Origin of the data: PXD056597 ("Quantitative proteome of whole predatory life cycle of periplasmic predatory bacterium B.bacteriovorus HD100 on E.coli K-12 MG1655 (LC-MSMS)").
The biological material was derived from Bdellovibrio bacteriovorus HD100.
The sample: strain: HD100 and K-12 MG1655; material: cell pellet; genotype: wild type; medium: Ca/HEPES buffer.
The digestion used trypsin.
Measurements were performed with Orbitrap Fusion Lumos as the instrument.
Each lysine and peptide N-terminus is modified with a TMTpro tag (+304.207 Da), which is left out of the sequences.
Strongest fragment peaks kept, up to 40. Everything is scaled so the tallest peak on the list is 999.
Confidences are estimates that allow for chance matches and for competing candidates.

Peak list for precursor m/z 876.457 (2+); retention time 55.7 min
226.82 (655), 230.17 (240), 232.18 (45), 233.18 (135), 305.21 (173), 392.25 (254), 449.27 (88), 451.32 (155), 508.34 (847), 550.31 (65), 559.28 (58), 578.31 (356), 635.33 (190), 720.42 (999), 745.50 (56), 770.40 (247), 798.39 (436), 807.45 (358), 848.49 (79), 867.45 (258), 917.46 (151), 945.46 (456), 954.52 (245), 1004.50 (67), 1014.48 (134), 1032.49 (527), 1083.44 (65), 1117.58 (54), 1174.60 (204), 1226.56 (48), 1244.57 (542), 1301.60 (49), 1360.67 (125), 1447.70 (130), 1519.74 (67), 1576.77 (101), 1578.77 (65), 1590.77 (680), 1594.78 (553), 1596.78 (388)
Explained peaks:
y4: 720.42
y2: 508.34
b9: 1244.57
b7: 1032.49
b6: 945.46
b5: 798.39
y5: 807.45
b3: 578.31
p-18^2+: 867.45
b1: 392.25
a5: 770.40
y6: 954.52
y8: 1174.60
b4: 635.33
tag ion: 305.21
y1: 451.32
a6: 917.46
b7-18: 1014.48
y10: 1360.67
b2: 449.27
a7: 1004.50
a3: 550.31
y7: 1117.58
b10: 1301.60
b9-18: 1226.56
Peptide call: SGEGYFSPDGK - near certain
Modifications: only the fixed ones
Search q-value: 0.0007
Protein: Component of the Tol biopolymer transport system (Bd2053, Q6MLF8)
Position in protein: 64-74
Order taken from the database: P8-D9